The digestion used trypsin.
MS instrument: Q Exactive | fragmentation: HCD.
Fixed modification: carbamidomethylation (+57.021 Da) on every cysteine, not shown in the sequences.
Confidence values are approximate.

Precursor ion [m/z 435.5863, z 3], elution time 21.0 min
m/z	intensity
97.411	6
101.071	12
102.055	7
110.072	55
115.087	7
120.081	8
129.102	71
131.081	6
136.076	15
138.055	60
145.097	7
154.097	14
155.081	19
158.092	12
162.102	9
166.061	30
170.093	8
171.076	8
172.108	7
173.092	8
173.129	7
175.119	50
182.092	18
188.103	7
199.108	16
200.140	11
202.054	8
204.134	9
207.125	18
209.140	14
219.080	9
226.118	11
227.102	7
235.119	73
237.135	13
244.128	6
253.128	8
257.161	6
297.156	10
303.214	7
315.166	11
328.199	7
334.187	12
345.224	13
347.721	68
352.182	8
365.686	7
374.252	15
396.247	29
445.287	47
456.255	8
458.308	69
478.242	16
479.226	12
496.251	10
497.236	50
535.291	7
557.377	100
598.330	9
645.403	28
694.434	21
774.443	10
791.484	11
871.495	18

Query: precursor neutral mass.
Subtract 1.00728 from the m/z and multiply the result by 3: 1303.737 Da.

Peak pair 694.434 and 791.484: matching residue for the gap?
The match is proline (P): gap 97.050, residue mass 97.053.

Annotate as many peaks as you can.
a1 101.07 | imm H 110.07 | y1-NH3 158.09 | a2 172.11 | y1 175.12 | b2-H2O 182.09 | int. AK 200.14 | int. PH-CO 207.13 | int. HV-CO 209.14 | int. PH 235.12 | int. HV 237.14 | int. KD 244.13 | b3-H2O 253.13 | y2-NH3 257.16 | b6-H2O++ 297.16 | int. AKD 315.17 | y3-NH3 328.20 | int. PHV 334.19 | y3 345.22 | y6++ 347.72 | b7-H2O++ 365.69 | y7++ 396.25 | y4 458.31 | int. KDPH 478.24 | b5-H2O 496.25 | b5-NH3 497.24 | y5 557.38 | y6 694.43 | y7 791.48

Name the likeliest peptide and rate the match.
QAAKDPHVLAVR - 0.99

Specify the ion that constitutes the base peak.
The annotation at m/z 557.377 is y5, which stands for the last 5 residues (VLAVR), charge 1+.